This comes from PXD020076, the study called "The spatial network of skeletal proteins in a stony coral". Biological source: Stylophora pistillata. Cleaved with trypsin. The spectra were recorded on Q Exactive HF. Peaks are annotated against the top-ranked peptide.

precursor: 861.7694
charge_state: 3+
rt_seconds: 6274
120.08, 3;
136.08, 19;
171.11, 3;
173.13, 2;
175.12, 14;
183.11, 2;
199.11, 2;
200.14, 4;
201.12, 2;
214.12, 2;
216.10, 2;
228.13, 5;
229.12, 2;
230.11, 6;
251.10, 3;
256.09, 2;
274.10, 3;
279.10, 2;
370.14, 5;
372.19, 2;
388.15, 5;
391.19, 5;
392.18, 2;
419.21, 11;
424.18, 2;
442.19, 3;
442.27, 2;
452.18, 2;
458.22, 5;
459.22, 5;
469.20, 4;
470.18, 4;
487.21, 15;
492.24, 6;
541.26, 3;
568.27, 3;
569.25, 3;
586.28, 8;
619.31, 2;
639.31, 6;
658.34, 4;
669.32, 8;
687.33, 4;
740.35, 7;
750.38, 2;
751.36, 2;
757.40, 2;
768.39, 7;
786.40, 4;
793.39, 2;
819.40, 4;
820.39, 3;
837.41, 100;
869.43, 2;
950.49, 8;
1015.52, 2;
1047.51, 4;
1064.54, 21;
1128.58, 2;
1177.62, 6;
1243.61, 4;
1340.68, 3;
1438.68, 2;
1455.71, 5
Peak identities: 175.12 [y1], 391.19 [y3], 492.24 [y4], 639.31 [y5], 740.35 [y6], 837.41 [y7], 419.21 [y7^2+], 950.49 [y8], 1064.54 [y9], 1177.62 [y10], 1340.68 [y11], 1455.71 [y12], 274.10 [b3], 388.15 [b4], 487.21 [b5], 586.28 [b6], 687.33 [b7], 786.40 [b8], 1128.58 [b11], 1243.61 [b12], 819.40 [y7-18], 820.39 [y7-17], 1047.51 [y9-17], 1438.68 [y12-17], 256.09 [b3-18], 370.14 [b4-18], 469.20 [b5-18], 470.18 [b5-17], 568.27 [b6-18], 569.25 [b6-17], 669.32 [b7-18], 768.39 [b8-18], 869.43 [b9-18], 459.22 [a5], 171.11 [int PT-28], 173.13 [int VT-28], 183.11 [int VT-18], 199.11 [int PT], 200.14 [int LN-28], 201.12 [int VT], 214.12 [int NV], 216.10 [int TN], 228.13 [int LN], 229.12 [int ID], 230.11 [int TQ], 251.10 [int DY-28], 279.10 [int DY], 372.19 [int GTNV], 392.18 [int IDY], 458.22 [int TQID], 120.08 [immonium F], 136.08 [immonium Y]
Proposed peptides:
#1 DGTNVVTVTQIDYLNIPTFTTDR - confident, 99%
Formula: C113H179N29O40
Precursor error: -0.0 ppm
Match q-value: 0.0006
Termini: one end was not made by the enzyme